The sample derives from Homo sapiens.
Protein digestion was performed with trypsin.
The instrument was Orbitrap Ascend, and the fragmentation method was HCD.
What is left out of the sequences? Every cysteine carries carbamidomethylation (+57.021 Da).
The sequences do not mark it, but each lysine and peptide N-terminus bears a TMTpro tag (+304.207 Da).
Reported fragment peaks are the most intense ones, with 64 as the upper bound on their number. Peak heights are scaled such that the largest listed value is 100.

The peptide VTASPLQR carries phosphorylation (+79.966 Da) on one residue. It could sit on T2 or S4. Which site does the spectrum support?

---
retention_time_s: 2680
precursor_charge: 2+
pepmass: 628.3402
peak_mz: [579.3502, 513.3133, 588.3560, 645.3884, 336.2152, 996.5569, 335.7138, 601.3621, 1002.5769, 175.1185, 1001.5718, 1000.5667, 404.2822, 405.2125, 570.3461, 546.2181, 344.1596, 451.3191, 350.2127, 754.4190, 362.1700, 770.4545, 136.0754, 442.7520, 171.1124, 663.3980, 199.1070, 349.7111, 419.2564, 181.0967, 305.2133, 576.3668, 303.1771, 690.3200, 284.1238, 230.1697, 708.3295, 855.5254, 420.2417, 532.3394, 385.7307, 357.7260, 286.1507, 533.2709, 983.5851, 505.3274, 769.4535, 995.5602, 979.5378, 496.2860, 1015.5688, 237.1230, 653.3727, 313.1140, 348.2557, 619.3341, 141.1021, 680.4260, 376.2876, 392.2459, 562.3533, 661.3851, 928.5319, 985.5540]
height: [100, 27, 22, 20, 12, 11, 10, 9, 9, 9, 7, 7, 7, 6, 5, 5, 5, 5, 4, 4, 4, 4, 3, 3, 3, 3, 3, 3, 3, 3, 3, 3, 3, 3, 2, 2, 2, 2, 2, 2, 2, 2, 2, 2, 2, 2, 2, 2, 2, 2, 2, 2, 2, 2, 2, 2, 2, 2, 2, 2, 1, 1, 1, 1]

The modified residue is S4: VTAS(+79.97)PLQR. What is seen for b2 at 505.3274 and b3 at 576.3668 fits S4 and does not fit T2.

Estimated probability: 99%
Annotation:
- y1, 175.1185
- y2, 303.1771
- y4, 513.3133
- b1, 404.2822
- b2, 505.3274
- b3, 576.3668
- y2-17, 286.1507
- y4-17, 496.2860
- y6-98, 653.3727
- y7-98, 754.4190
- b4-98, 645.3884
- b6-98, 855.5254
- b7-98, 983.5851
- a1, 376.2876
- precursor-98(2+), 579.3502
- precursor-18(2+), 619.3341
- cleaved tag, 305.2133